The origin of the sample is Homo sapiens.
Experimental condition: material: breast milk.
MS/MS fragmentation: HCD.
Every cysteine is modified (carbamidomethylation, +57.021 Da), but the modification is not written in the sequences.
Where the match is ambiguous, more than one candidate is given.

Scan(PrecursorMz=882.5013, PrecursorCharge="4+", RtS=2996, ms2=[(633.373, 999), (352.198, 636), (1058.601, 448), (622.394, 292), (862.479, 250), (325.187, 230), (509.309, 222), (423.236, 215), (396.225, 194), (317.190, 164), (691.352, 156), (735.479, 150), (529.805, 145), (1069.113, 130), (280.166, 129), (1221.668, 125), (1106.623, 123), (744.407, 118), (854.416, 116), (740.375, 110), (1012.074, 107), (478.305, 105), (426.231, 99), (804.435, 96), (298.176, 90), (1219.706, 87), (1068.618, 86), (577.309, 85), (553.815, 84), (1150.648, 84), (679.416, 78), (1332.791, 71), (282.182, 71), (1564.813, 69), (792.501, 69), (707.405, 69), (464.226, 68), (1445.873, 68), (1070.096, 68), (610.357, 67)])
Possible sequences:
#1 AVPVQALLLNQELLLNPTHQIYPVTQPLAPVH (0.90)
Molecular formula: C164H264N42O44; Monoisotopic mass: 3525.9712 Da; Bond coverage: 8 of 31; Protein match: Beta-casein (CSN2, P05814); Precursor neutral mass: 3525.976 Da; Residues the ladder does not order: A1-L7, L9-I21, P23-V24, T25-Q26, P27-L28, P30-H32
Peak labels: 280.17: int PVT-H2O; 282.18: int PLA; 298.18: int PVT; 317.19: y6++; 325.19: int PVQ; 352.20: y3+; 396.23: int PVQA; 423.24: y4+; 464.23: int PTHQ; 478.31: int PLAPV; 509.31: int PVQAL; 529.81: y10++; 577.31: int PTHQI; 622.39: int PVQALL; 633.37: y6+; 679.42: b7+; 740.38: int PTHQIY; 744.41: y7-NH3+; 792.50: b8+; 862.48: y8+; 1058.60: y10+; 1221.67: y11+